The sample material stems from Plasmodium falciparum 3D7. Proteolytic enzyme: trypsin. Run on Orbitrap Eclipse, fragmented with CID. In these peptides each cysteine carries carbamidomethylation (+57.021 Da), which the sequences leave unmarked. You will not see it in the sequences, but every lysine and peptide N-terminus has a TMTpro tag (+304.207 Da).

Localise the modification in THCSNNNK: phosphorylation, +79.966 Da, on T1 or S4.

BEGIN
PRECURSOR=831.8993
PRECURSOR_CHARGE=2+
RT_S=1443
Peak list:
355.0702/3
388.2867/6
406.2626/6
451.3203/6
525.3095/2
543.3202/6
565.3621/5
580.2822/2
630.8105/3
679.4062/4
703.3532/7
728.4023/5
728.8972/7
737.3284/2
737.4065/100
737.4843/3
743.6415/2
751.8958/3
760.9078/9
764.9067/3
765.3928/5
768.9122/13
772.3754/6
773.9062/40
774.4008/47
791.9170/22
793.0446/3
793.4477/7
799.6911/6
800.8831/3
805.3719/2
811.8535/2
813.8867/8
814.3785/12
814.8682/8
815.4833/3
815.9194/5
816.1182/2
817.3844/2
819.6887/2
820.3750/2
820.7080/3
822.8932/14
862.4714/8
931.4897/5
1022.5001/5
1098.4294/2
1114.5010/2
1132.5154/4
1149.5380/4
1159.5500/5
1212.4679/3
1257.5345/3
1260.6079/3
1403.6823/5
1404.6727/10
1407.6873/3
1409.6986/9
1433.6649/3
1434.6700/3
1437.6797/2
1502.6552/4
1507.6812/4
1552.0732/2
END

S4 is the site: THCS[Phospho]NNNK. S4, not T1, is consistent with b1 at 406.2626, b2 at 543.3202 and b3 at 703.3532.

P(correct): 99%
Peak annotations:
| m/z | ion |
|---|---|
| 406.2626 | b1 |
| 451.3203 | y1 |
| 525.3095 | b2-H2O |
| 543.3202 | b2 |
| 565.3621 | y2 |
| 580.2822 | y7-H3PO4^2 |
| 679.4062 | y3 |
| 703.3532 | b3 |
| 772.3754 | b4-H3PO4 |
| 793.4477 | y4 |
| 822.8932 | p-H2O^2 |
| 862.4714 | y5-H3PO4 |
| 1022.5001 | y6-H3PO4 |
| 1098.4294 | b6 |
| 1114.5010 | b7-H3PO4 |
| 1159.5500 | y7-H3PO4 |
| 1212.4679 | b7 |
| 1257.5345 | y7 |